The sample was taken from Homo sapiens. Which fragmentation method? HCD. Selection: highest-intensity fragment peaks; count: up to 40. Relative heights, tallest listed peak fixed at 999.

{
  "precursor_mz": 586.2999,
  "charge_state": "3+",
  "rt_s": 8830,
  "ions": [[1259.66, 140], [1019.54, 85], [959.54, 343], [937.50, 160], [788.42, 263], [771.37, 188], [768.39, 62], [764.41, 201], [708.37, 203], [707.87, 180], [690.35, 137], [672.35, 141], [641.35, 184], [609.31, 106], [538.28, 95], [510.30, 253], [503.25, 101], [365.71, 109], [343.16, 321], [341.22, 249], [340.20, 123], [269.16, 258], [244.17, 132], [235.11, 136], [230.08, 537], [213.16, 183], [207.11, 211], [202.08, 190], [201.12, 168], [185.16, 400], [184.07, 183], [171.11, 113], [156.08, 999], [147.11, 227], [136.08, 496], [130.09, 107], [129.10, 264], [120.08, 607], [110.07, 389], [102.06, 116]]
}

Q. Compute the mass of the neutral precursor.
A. First m/z − 1.00728, then × 3: 1755.878 Da.

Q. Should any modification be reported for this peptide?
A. No modification to report.

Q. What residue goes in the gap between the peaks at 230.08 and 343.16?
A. Here the gap is 113.08, a match for leucine or isoleucine (L/I) with its residue mass of 113.08.

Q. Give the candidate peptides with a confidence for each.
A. NDLASRNPTFMGLALH (99%)

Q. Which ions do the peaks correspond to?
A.
H immonium 110.07
F immonium 120.08
y1+ 156.08
GL internal 171.11
a2+ 202.08
b2+ 230.08
y2+ 269.16
y3+ 340.20
b3+ 343.16
y5+ 510.30
y6+ 641.35
y12++ 672.35
y13++ 707.87
y13++ 13C 708.37
y14++ 764.41
b7+ 771.37
y7+ 788.42

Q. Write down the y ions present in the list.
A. y1, y2, y3, y5, y6, y7, y12, y13 and y14.

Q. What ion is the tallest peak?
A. m/z 156.08 = y1+; the last residue (H), charge 1+.